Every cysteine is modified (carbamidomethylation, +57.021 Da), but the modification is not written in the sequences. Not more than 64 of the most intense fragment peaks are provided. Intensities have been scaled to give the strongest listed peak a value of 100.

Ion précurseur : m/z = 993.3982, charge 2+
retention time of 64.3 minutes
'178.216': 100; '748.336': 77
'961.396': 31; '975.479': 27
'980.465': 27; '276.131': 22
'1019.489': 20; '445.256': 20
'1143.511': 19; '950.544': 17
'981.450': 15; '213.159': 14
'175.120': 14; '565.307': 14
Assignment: (-17.03)-QM(+15.99)GTECHYFICDVGNR
Probability correct: 90%
PTMs: cyclisation to pyroglutamate on the N-terminus and oxidation on M2 | Molecular formula: C82H120N24O28S3 | Calculated monoisotopic mass: 1984.7866 Da | Mass error: -2.4 ppm | Intensity explained: 27% | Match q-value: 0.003 | Protein: Short-chain dehydrogenase/reductase 3 (DHRS3, O75911) | Species: Homo sapiens
Peak identities: y1 = 175.120, y4 = 445.256, y8 = 980.465, y9 = 1143.511, prec-CH4SO^2 = 961.396

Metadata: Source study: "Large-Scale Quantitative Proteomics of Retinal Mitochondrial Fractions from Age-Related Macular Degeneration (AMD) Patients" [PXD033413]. The sample was obtained from Homo sapiens. Conditions of this sample: material: retinal pigment epithelium, organelle-enriched fraction; clinical group: early AMD (Minnesota Grading System stage 2). The proteins were cleaved with trypsin. The mass spectrometer was Orbitrap Fusion Lumos.